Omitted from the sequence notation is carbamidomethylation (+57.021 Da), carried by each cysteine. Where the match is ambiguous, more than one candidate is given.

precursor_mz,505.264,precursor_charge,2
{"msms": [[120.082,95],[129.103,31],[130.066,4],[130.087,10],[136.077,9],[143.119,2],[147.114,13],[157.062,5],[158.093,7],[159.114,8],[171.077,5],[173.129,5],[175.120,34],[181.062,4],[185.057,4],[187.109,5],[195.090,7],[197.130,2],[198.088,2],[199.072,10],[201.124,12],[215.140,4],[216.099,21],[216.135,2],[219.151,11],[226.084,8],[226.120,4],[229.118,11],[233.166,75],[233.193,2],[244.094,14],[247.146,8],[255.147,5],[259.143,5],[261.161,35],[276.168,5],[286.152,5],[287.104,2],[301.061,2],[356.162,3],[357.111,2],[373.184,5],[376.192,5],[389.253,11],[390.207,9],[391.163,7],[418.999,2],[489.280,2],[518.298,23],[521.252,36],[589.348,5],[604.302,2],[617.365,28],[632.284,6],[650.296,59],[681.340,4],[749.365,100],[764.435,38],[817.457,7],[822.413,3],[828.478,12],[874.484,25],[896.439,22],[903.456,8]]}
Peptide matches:
* LFVEMSQR, 0.99
Mods: none | Chemical formula: C44H72N12O13S | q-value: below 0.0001
Annotated peaks: 175.120: y1 | 390.207: y3 | 521.252: y4 | 650.296: y5 | 749.365: y6 | 896.439: y7 | 261.161: b2 | 158.093: y1-NH3 | 286.152: y2-NH3 | 373.184: y3-NH3 | 632.284: y5-H2O | 233.166: a2 | 198.088: internal SQ-H2O | 201.124: internal VE-CO | 216.099: internal SQ | 219.151: internal FV-CO | 229.118: internal VE | 247.146: internal FV | 120.082: imm. F

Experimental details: Sampled organism(s): Arabidopsis thaliana. The sample: strain: Col-0; genotype: wild type; material: seedlings (cotyledons); treatment: lincomycin; time: 6 days after sowing; extract: soluble protein fraction. The digesting enzyme was trypsin. Instrument | Q Exactive.